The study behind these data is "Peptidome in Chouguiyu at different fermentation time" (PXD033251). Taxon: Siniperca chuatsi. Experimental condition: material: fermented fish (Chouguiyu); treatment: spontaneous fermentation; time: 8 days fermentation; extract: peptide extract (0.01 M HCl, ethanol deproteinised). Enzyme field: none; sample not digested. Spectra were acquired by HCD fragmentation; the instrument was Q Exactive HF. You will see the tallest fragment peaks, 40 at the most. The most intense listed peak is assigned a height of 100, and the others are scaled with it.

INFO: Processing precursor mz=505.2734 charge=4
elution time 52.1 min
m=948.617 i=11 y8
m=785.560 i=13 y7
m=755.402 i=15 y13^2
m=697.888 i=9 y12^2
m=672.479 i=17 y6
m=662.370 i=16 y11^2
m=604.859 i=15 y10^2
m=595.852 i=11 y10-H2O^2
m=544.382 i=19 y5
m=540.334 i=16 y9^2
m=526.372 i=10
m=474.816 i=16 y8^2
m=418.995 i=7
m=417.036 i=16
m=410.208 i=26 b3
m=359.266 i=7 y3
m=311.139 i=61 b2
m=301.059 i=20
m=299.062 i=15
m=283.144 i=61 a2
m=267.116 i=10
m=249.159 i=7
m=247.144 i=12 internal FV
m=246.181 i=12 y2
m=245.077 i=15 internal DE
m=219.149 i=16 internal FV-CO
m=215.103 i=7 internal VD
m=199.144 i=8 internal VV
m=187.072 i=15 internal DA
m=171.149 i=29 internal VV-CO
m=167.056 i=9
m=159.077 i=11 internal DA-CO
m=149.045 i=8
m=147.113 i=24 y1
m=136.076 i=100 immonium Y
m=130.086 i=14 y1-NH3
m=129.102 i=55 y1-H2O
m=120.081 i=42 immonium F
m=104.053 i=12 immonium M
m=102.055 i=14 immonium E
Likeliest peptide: YFVVDADEMYLKGKLVK
ID confidence: 0.99
Molecular formula: C95H148N20O26S
Theoretical neutral mass: 2017.0594 Da
Error: +2.5 ppm
Cleavages seen: 14 of 16
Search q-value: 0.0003
Order not shown by the fragments: Y1-F2, G13-K14